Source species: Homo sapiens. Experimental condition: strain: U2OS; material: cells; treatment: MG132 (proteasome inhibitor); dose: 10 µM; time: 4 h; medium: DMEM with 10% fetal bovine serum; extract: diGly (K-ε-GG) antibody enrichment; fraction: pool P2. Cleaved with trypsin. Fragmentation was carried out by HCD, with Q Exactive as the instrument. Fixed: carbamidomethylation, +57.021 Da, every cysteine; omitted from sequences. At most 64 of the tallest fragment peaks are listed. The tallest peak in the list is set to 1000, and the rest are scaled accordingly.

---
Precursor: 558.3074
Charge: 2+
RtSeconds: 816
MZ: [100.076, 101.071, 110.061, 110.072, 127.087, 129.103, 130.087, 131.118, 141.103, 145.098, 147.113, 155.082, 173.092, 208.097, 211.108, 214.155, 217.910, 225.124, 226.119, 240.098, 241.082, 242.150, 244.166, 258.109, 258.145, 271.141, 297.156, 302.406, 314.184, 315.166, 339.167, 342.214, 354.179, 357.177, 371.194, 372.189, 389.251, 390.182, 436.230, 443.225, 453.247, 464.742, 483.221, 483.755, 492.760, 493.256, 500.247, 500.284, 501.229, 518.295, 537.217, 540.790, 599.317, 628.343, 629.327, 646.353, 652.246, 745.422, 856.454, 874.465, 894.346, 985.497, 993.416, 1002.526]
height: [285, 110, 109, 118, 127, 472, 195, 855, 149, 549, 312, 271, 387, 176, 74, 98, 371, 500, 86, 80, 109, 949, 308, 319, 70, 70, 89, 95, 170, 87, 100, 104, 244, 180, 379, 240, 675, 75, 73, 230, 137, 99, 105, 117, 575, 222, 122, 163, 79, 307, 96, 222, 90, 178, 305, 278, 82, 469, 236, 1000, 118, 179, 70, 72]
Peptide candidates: {"IQEVQEK[GG]K": "firm"}
Mods: a diglycine remnant of ubiquitin on K7
Elemental formula: C47H82N14O17
Calculated monoisotopic mass: 1114.5982 Da
Share of listed intensity explained: 60%
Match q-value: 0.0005
From protein: Rho GTPase-activating protein 42 (ARHGAP42, A6NI28)
Observed mass: 1114.600 Da
Fragment annotation: [(147.113, "y1"), (389.251, "y2"), (518.295, "y3"), (646.353, "y4"), (745.422, "y5"), (874.465, "y6"), (1002.526, "y7"), (242.150, "b2"), (371.194, "b3"), (129.103, "y1-H2O"), (130.087, "y1-NH3"), (500.284, "y3-H2O"), (628.343, "y4-H2O"), (629.327, "y4-NH3"), (315.166, "y4-NH3^2"), (856.454, "y6-H2O"), (985.497, "y7-NH3"), (492.760, "y7-H2O^2"), (493.256, "y7-NH3^2"), (225.124, "b2-NH3"), (214.155, "a2"), (240.098, "internal QE-H2O"), (258.109, "internal QE"), (339.167, "internal QEV-H2O"), (354.179, "internal EK[GG]-H2O"), (357.177, "internal QEV"), (372.189, "internal EK[GG]"), (500.247, "internal QEK[GG]"), (599.317, "internal VQEK[GG]"), (101.071, "immonium Q")]